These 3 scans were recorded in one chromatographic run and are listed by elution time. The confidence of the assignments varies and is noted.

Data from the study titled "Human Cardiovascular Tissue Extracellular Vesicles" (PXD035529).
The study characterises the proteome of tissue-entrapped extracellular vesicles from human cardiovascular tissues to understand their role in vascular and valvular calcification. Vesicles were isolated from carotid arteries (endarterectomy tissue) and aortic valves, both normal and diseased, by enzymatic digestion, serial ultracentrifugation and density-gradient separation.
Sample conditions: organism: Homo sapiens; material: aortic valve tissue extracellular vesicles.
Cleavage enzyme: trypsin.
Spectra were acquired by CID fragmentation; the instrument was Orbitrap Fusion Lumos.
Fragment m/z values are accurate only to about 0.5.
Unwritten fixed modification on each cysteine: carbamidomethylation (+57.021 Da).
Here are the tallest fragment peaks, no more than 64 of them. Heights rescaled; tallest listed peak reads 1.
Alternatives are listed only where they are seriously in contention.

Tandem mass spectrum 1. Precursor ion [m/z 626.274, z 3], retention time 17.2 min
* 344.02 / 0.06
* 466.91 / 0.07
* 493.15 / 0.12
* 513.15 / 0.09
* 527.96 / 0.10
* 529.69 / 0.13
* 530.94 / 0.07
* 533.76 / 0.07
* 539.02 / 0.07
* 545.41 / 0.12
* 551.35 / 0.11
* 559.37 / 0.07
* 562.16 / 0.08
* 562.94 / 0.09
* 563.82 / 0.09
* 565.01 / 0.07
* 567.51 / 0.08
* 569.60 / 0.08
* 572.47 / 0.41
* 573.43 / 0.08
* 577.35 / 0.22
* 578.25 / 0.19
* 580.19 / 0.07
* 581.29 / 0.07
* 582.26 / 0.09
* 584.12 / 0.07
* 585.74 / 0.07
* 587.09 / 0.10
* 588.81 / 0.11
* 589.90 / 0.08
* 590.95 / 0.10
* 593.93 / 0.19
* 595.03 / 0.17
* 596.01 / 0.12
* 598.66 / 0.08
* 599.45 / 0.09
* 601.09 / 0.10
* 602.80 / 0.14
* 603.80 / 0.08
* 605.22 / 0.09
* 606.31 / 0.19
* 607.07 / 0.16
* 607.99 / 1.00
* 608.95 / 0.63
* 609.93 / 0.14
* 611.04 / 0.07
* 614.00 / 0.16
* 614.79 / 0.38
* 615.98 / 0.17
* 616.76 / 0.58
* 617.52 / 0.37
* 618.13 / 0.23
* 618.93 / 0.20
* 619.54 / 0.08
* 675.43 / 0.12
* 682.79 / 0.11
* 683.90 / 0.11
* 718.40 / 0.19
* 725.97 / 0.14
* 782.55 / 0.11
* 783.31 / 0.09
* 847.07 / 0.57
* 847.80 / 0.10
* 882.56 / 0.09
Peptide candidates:
- LAEQAERYDDM[+31.9898]ASAM[+15.9949]K, 0.85
Calculated monoisotopic mass: 1875.7979 Da; Explained intensity: 12%; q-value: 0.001; Precursor neutral mass: 1875.800 Da
Matched peaks: 513.15 is b5, 539.02 is b9^2, 682.79 is y11^2, 718.40 is y12^2, 782.55 is y13^2, 847.07 is y14^2, 882.56 is y15^2

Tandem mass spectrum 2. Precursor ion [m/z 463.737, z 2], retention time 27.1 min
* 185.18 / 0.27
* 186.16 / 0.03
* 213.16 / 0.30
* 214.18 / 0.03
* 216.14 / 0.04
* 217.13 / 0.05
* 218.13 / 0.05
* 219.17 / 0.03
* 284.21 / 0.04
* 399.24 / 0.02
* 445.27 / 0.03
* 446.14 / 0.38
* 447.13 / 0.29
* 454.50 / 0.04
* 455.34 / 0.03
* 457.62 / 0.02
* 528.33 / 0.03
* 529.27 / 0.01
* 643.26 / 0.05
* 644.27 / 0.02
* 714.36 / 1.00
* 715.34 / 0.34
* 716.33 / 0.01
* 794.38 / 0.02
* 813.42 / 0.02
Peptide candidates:
- LVADFM[+31.9898]AK, 0.90
Calculated monoisotopic mass: 925.4579 Da; Explained intensity: 67%; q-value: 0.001; Precursor neutral mass: 925.459 Da
Matched peaks: 185.18 is a2, 213.16 is b2, 218.13 is y2, 284.21 is b3, 399.24 is b4, 643.26 is y5, 644.27 is y5 M+1, 714.36 is y6, 715.34 is y6 M+1, 813.42 is y7

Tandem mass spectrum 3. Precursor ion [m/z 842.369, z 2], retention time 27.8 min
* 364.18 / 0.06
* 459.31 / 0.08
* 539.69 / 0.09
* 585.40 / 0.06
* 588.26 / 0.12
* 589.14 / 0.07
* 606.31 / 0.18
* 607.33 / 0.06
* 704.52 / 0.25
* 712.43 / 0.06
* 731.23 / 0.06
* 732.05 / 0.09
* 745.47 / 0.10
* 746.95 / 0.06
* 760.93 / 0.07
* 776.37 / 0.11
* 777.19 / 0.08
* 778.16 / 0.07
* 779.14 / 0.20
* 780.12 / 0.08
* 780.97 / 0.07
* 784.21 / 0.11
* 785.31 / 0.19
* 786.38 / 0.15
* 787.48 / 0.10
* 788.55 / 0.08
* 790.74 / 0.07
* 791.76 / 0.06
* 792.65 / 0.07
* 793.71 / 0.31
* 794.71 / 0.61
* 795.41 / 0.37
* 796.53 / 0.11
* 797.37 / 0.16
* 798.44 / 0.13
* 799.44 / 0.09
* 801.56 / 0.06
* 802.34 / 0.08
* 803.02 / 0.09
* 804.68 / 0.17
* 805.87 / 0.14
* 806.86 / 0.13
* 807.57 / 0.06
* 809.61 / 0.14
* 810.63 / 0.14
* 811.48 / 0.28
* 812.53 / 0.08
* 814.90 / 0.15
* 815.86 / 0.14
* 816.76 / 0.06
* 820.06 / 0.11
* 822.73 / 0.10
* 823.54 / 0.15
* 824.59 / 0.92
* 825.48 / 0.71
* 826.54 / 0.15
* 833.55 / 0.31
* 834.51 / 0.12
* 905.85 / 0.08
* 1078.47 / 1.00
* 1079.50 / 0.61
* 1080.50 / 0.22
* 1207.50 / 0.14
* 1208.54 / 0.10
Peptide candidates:
- FESLEPEM[+31.9898]NNQASR, 0.35
Precursor neutral mass: 1682.723 Da
Matched peaks: 364.18 is b3, 459.31 is b4-H2O, 539.69 is y9^2, 588.26 is b5-H2O, 606.31 is b5, 607.33 is b5 M+1, 704.52 is y12^2, 833.55 is precursor-H2O^2, 1078.47 is y9, 1079.50 is y9 M+1, 1207.50 is y10, 1208.54 is y10 M+1